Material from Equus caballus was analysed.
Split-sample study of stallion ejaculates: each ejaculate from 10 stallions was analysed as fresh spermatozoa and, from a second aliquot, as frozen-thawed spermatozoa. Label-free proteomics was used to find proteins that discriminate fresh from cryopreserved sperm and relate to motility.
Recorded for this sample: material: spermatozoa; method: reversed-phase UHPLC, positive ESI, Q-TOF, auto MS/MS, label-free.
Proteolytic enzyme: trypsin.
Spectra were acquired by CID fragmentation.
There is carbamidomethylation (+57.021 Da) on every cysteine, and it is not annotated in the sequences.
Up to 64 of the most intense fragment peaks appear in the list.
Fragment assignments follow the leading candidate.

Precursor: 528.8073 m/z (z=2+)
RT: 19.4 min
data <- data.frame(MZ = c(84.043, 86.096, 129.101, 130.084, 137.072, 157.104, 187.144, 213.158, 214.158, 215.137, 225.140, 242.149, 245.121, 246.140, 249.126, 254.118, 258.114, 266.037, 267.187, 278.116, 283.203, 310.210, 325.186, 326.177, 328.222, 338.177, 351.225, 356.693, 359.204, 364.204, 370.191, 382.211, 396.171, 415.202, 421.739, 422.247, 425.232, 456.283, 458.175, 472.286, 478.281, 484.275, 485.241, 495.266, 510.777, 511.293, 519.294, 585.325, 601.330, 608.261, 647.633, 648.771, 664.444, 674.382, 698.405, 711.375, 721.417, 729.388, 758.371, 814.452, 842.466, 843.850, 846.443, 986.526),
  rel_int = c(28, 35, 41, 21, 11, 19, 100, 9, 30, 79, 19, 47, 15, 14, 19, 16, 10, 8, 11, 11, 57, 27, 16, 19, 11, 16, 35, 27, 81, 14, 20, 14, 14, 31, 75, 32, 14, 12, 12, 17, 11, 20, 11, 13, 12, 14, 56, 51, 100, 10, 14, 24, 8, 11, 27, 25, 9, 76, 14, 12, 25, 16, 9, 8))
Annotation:
m/z 359.204: y3+
m/z 472.286: y4+
m/z 601.330: y5+
m/z 729.388: y6+
m/z 842.466: y7+
m/z 421.739: y7++
m/z 478.281: y8++
m/z 215.137: b2+
m/z 328.222: b3+
m/z 456.283: b4+
m/z 585.325: b5+
m/z 698.405: b6+
m/z 245.121: y2-NH3+
m/z 711.375: y6-H2O+
m/z 310.210: b3-H2O+
m/z 187.144: a2+
m/z 242.149: internal LQ
m/z 484.275: internal LLQE
m/z 84.043: imm(E-H2O)
m/z 86.096: imm(L/I)
Best hit: TLLQELPSR
Posterior probability: 99%
Close rivals: -
Calculated monoisotopic mass: 1055.5975 Da; Error: +2.4 ppm; Backbone bonds with an ion: 6 of 8; Measured neutral mass: 1055.600 Da